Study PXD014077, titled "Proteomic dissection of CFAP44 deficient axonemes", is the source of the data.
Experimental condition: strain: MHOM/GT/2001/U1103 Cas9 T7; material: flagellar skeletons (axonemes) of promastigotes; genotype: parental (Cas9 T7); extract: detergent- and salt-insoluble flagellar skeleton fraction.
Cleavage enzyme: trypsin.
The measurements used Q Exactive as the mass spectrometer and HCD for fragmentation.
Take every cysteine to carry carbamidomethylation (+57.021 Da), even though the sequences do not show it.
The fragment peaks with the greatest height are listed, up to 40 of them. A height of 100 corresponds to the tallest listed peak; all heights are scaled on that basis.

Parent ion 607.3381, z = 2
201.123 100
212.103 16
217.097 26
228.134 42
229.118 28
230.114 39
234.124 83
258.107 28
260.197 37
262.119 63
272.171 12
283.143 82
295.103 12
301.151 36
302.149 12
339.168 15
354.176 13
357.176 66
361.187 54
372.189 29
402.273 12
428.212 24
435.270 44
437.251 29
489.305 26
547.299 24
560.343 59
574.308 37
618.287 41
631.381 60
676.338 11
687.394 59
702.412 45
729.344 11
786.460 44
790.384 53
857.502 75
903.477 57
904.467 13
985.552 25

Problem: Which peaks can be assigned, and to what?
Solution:
- 437.251: y3
- 574.308: y4
- 687.394: y5
- 786.460: y6
- 857.502: y7
- 985.552: y8
- 229.118: b2
- 357.176: b3
- 428.212: b4
- 339.168: b3-H2O
- 201.123: a2

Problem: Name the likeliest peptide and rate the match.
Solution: DLQAVLHYVR
Posterior probability: 99%

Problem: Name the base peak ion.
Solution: At m/z 201.123: a2, corresponding to the first 2 residues (DL), charge 1+, minus CO.

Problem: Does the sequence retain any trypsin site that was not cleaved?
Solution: None were missed.